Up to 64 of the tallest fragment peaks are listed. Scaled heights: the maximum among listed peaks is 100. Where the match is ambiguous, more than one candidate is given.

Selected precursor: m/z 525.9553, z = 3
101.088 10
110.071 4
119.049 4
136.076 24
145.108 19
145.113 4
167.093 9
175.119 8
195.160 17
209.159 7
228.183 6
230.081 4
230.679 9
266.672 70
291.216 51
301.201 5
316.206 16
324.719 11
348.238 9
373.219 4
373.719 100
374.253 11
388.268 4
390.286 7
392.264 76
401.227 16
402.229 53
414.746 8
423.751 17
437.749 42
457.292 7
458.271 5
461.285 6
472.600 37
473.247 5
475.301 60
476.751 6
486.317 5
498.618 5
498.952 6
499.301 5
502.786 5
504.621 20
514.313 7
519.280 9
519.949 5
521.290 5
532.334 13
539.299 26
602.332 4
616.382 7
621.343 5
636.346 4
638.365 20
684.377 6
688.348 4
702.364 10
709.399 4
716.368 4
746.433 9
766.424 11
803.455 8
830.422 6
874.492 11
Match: (+144.10)-K(+144.10)DVDGAYM(+15.99)TK(+144.10) [0.90]
PTMs: an iTRAQ 4-plex tag on the N-terminus, an iTRAQ 4-plex tag on K1, oxidation on M8 and an iTRAQ 4-plex tag on K10; Elemental formula: C60[13C]9H114N15[15N]3O21S; Theoretical neutral mass: 1574.8340 Da; Mass error: +6.4 ppm; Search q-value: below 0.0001; Species: Homo sapiens; Precursor neutral mass: 1574.844 Da; Order not shown by the fragments: none
Fragment assignments: y1 +K(+144.10) 291.22; y2 +T 392.26; y3 +M(+15.99) 539.30; y4 +Y 702.36; y6 +GA 830.42; b1^2 +(+144.10)-K(+144.10) 209.16; b2 +D 532.33; b2^2 266.67; b3^2 +V 316.21; b4 +D 746.43; b4^2 373.72; b5 +G 803.46; b5^2 402.23; b6 +A 874.49; b6^2 437.75; b7^2 +Y 519.28; y2-H2O 374.25; y3-CH4SO 475.30; y3-H2O 521.29; y4-CH4SO 638.37; y5-CH4SO 709.40; y6-CH4SO 766.42; p-CH4SO^3 504.62; p-H2O^3 519.95; imm Y 136.08; cleaved tag 145.11

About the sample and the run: The analysed material came from Homo sapiens. Digestion was done with trypsin. Spectra were recorded on LTQ Orbitrap using HCD fragmentation.